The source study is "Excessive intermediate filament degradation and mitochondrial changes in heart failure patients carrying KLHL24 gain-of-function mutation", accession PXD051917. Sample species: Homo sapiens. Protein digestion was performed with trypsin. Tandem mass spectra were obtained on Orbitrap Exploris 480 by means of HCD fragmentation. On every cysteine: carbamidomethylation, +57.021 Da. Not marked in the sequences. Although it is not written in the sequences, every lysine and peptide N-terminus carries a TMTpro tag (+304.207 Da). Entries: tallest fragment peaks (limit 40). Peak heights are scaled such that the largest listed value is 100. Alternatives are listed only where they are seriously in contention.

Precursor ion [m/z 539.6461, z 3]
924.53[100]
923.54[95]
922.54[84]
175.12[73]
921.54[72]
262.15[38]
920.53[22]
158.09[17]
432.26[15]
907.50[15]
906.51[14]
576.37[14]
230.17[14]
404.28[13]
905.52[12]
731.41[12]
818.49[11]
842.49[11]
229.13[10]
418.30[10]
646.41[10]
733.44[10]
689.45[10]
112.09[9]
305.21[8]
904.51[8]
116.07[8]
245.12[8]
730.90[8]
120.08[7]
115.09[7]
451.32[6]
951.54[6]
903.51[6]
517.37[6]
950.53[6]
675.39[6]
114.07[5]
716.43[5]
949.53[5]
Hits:
1) QEGRPMVNLIR - low
Peak annotations:
924.53[100] <unassigned>
923.54[95] <unassigned>
922.54[84] <unassigned>
175.12[73] <y1>
921.54[72] <unassigned>
262.15[38] <unassigned>
920.53[22] <unassigned>
158.09[17] <y1-NH3>
432.26[15] <unassigned>
907.50[15] <unassigned>
906.51[14] <unassigned>
576.37[14] <unassigned>
230.17[14] <unassigned>
404.28[13] <unassigned>
905.52[12] <unassigned>
731.41[12] <unassigned>
818.49[11] <unassigned>
842.49[11] <y7>
229.13[10] <unassigned>
418.30[10] <unassigned>
646.41[10] <unassigned>
733.44[10] <unassigned>
689.45[10] <unassigned>
112.09[9] <immonium R-NH3>
305.21[8] <cleaved tag>
904.51[8] <unassigned>
116.07[8] <unassigned>
245.12[8] <unassigned>
730.90[8] <unassigned>
120.08[7] <unassigned>
115.09[7] <unassigned>
451.32[6] <unassigned>
951.54[6] <unassigned>
903.51[6] <unassigned>
517.37[6] <unassigned>
950.53[6] <unassigned>
675.39[6] <unassigned>
114.07[5] <unassigned>
716.43[5] <unassigned>
949.53[5] <unassigned>